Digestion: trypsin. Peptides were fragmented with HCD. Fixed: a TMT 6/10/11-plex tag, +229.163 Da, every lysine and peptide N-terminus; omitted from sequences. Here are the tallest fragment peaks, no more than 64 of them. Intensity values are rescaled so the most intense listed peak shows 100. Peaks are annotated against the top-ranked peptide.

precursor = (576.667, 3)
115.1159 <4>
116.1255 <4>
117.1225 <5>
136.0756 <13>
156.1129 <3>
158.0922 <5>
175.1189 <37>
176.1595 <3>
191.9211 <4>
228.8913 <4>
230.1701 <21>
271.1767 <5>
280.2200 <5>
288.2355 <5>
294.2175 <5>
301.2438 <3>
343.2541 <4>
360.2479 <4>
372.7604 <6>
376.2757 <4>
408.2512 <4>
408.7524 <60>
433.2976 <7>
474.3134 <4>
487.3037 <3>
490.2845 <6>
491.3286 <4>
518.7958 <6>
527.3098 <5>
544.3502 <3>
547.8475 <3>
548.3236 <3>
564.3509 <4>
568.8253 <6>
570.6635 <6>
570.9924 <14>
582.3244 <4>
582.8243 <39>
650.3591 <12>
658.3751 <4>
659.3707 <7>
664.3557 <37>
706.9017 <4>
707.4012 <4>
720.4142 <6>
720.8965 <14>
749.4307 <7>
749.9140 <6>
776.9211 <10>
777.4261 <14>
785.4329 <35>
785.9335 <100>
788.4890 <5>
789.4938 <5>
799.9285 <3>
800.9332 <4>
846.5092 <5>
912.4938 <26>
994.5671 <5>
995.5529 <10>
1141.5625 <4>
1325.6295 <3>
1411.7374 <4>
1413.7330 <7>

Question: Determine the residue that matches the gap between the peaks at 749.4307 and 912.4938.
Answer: gap=163.0631; residue=tyrosine (Y); residue mass=163.0633

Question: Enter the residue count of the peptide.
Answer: 10 amino acid residues.

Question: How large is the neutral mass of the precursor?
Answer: That works out to 1726.979 Da: (m/z − 1.00728) × 3.

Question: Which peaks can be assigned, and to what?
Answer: 136.0756 (imm(Y)); 158.0922 (y1-NH3); 175.1189 (y1); 230.1701 (intact tag); 271.1767 (y2-NH3); 294.2175 (b1^2); 408.7524 (b3^2); 490.2845 (b4^2); 518.7958 (b5^2); 564.3509 (y4); 570.6635 (prec-H2O^3); 570.9924 (prec-NH3^3); 582.8243 (b6^2); 664.3557 (b7^2); 720.8965 (b8^2); 749.4307 (y6); 912.4938 (y7); 1141.5625 (y9)

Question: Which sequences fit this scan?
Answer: KNDYGQYILR
Reliability: near certain, 99%

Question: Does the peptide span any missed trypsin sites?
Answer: Yes: after K1 (1 in all).

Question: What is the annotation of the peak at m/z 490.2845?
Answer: The peak at m/z 490.2845 comes from b4^2, that is, the first 4 residues (KNDY), charge 2+.

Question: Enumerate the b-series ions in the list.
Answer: b1, b3, b4, b5, b6, b7 and b8.

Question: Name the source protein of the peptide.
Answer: Glucose-1-phosphate thymidylyltransferase (rmlA, Q58Z18), residues 275 to 284 (not unique: other genes encoding it, 2).